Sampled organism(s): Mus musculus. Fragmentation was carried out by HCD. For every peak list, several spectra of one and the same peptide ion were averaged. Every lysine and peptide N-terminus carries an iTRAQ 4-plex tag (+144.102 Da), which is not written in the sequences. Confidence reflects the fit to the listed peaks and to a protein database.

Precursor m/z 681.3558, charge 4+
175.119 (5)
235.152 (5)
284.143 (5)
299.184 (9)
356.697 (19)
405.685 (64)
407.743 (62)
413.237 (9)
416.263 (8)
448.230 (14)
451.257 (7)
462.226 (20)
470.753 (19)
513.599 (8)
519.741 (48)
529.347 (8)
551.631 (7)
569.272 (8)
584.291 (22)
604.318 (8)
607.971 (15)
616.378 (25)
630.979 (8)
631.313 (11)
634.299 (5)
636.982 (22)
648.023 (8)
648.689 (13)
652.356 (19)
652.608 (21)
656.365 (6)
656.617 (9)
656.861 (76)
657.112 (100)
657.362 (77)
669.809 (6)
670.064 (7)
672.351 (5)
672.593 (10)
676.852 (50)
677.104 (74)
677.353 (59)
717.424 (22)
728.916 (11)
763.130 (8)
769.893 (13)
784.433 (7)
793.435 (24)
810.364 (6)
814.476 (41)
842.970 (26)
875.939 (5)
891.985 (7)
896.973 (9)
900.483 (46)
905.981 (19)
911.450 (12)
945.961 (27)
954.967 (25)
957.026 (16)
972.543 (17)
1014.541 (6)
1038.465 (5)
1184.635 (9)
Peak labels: 175.119 -> y1, 416.263 -> y3, 529.347 -> y4, 616.378 -> y5, 717.424 -> y6, 814.476 -> y7, 407.743 -> y7++, 451.257 -> y8++, 972.543 -> y9, 1184.635 -> y11, 728.916 -> y12++, 793.435 -> y13++, 842.970 -> y14++, 900.483 -> y15++, 957.026 -> y16++, 1014.541 -> y17++, 284.143 -> b3++, 810.364 -> b5, 405.685 -> b5++, 462.226 -> b6++, 1038.465 -> b7, 519.741 -> b7++, 569.272 -> b8++, 769.893 -> b10++, 513.599 -> b10+++, 875.939 -> b12++, 584.291 -> b12+++, 911.450 -> b13++, 607.971 -> b13+++, 954.967 -> b14++, 636.982 -> b14+++, 784.433 -> y13-H2O++, 235.152 -> b3-H3PO4++, 299.184 -> b4-H3PO4++, 356.697 -> b5-H3PO4++, 413.237 -> b6-H3PO4++, 470.753 -> b7-H3PO4++, 905.981 -> b14-H3PO4++, 945.961 -> b14-H2O++, 656.861 -> p-H3PO4++++, 676.852 -> p-H2O++++, 677.104 -> p-NH3++++, 657.112 -> p-H3PO4++++ M+1, 657.362 -> p-H3PO4++++ M+2, 677.353 -> p-NH3++++ M+1
Proposed sequence: RVS[Phospho]QDLDVEKPDASPTSLQLR (confident)
Calculated mass: 2721.3942 Da; Bonds covered: 16 of 20; From protein: SAM and SH3 domain-containing protein 1 (Sash1, P59808); Position in protein: 81-101; Taxon: Mus musculus; Order not fixed by the main ion series: R1-S3, P11-D12, Q19-L20